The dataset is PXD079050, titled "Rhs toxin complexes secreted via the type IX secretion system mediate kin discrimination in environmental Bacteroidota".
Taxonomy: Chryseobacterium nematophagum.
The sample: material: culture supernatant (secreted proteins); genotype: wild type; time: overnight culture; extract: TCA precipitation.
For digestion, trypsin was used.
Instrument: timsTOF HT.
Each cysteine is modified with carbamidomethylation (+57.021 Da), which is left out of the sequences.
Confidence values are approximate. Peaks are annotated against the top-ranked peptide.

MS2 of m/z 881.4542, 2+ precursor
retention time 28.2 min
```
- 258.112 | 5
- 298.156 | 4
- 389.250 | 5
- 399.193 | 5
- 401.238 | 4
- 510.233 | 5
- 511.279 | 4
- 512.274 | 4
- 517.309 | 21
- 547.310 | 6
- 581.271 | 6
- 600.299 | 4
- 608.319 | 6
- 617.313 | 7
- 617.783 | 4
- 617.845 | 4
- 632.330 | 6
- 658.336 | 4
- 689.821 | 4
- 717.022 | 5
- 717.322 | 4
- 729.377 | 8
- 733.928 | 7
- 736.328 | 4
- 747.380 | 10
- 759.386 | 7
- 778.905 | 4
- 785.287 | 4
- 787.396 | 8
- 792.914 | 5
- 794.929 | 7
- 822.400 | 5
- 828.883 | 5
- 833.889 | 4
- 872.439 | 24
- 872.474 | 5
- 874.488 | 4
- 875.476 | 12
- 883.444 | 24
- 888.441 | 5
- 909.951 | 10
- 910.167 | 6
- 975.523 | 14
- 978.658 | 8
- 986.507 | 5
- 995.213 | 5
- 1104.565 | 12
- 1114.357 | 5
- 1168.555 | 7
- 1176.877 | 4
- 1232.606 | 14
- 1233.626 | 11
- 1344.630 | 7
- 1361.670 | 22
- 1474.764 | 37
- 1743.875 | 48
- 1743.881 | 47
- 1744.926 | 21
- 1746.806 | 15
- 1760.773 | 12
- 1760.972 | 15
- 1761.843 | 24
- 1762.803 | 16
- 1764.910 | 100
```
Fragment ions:
389.25  y3+
517.31  y4+
632.33  y5+
874.49  y7+
975.52  y8+
1104.57  y9+
1232.61  y10+
1361.67  y11+
1474.76  y12+
401.24  b4+
658.34  b6+
787.40  b7+
888.44  b8+
1344.63  y11-NH3+
729.38  y12-NH3++
512.27  b5-H2O+
759.39  a7+
872.44  p-H2O++
Putative peptide: SSIIEQETKNDQITR
How sure: very high
Modified residues: none
Formula: C72H124N22O29
Theoretical neutral mass: 1760.8905 Da
Backbone bonds with an ion: 9 of 14
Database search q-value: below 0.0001
Protein's organism: Chryseobacterium nematophagum
Order not fixed by the main ion series: S1-I3, K9-N10, I13-R15